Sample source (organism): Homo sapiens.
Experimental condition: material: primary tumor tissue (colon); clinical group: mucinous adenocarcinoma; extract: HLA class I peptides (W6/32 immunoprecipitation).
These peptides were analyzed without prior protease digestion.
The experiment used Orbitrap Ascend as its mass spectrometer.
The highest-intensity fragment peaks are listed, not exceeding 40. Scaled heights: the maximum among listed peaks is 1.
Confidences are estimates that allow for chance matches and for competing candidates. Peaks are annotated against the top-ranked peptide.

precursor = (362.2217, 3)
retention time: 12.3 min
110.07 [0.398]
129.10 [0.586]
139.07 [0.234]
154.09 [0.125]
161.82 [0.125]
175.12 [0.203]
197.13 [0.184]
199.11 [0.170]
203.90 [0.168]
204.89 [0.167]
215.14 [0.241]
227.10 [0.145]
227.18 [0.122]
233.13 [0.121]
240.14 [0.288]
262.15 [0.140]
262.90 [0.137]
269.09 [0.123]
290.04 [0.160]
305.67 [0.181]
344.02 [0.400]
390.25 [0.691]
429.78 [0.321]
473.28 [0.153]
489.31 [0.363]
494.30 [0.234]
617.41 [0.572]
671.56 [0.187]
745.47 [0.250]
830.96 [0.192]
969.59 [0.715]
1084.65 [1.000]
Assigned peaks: [(175.12, "y1 +R"), (262.15, "y2 +S"), (390.25, "y3 +K"), (489.31, "y4 +V"), (617.41, "y5 +K"), (745.47, "y6 +Q"), (429.78, "y7²⁺ +I"), (494.30, "y8²⁺ +E"), (227.10, "b2 +PE"), (969.59, "y8-H2O"), (199.11, "a2"), (1084.65, "prec")]
Candidate sequences:
1) PEIQKVKSR: almost certain, 99%
Elemental formula: C47H85N15O14 | Intensity explained: 53% | Protein match: Keratin, type II cytoskeletal 1 (KRT1, P04264)